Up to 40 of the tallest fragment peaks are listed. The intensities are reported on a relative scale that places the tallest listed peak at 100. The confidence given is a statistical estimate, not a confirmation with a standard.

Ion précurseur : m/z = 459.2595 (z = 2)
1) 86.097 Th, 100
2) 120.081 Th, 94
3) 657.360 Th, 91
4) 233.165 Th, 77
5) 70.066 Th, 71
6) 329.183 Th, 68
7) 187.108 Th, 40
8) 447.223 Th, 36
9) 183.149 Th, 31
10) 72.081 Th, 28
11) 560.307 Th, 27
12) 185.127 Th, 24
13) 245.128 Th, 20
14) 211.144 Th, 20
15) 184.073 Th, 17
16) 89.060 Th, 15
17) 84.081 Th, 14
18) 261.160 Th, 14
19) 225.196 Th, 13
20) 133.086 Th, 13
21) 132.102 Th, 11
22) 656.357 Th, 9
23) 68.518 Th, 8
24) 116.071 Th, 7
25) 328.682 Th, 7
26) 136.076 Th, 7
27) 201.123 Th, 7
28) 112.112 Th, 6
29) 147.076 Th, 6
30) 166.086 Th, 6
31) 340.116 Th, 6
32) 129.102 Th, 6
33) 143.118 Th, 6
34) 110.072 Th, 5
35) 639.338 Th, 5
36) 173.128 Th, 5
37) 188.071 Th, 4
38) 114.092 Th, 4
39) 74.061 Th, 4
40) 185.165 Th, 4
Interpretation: FLPLFDR(+10) (probable, 95%)
Modifications: a heavy SILAC label on R7 | Calculated monoisotopic mass: 916.5046 Da | Backbone bonds with an ion: 4 of 6 | Precursor neutral mass: 916.504 Da | Stretches of unproven order: F1-L2, F5-D6
Peak annotations: {"imm(P)": 70.066, "imm(L/I)": 86.097, "imm(F)": 120.081, "internal-LP-CO": 183.149, "y_1": 185.127, "internal-LP": 211.144, "a_2": 233.165, "b_2": 261.160, "y_5(2+)": 329.183, "y_3": 447.223, "y_4": 560.307, "y_5": 657.360}

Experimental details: Digested with trypsin. Precursors were fragmented using HCD; instrument: Q Exactive HF.